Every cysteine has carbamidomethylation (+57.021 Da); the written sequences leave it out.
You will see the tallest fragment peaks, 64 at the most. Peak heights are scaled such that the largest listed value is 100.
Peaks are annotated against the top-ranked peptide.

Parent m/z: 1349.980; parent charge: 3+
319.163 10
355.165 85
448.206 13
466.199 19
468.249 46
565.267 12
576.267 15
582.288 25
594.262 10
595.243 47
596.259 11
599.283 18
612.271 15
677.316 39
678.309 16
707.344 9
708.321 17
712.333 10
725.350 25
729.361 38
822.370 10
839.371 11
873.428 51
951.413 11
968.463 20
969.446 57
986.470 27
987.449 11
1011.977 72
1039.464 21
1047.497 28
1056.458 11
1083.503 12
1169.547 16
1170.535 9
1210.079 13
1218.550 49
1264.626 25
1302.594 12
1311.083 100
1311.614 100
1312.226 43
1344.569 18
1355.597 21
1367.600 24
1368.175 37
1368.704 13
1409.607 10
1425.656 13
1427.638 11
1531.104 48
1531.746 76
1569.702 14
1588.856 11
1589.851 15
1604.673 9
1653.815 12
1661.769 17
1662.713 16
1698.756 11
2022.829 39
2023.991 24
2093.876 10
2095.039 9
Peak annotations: 319.163 (y3) | 355.165 (b3) | 448.206 (y4) | 466.199 (b4-NH3) | 468.249 (int PQEI) | 576.267 (y5) | 582.288 (int PQEIN) | 594.262 (b5-H2O) | 595.243 (b5-NH3) | 612.271 (b5) | 677.316 (y6) | 678.309 (y12^2) | 707.344 (b6-H2O) | 708.321 (b6-NH3) | 725.350 (b6) | 729.361 (int PQEINF) | 822.370 (b7-NH3) | 873.428 (y8) | 968.463 (b8-H2O) | 969.446 (b8-NH3) | 986.470 (b8) | 1011.977 (y18^2) | 1047.497 (y19^2) | 1083.503 (b9) | 1218.550 (y11) | 1302.594 (y25-H2O^2) | 1311.614 (y25^2) | 1355.597 (y12) | 1368.175 (y26^2) | 1409.607 (b12-NH3) | 1425.656 (y27^2) | 1569.702 (y14) | 1698.756 (y15)
Best hit: QEPQEINFPDDLPGSN(deam)TAAPVQETLHGCQPVTQEDGK
ID confidence: 55%
Close rivals: QEPQEINFPDDLPGSNTAAPVQETLHGCQPVTQEDGK picked at isotope +1 - 35%
Protein: Tumor necrosis factor receptor superfamily member 5 (CD40, P25942)
Taxon: Homo sapiens
Observed mass: 4046.918 Da

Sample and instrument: Material from Homo sapiens was analysed. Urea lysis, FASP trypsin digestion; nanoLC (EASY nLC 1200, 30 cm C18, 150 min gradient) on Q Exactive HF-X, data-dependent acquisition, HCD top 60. Experimental condition: strain: HK-2; material: cells. Peptides were generated by digestion with trypsin. Fragment ions were generated by HCD.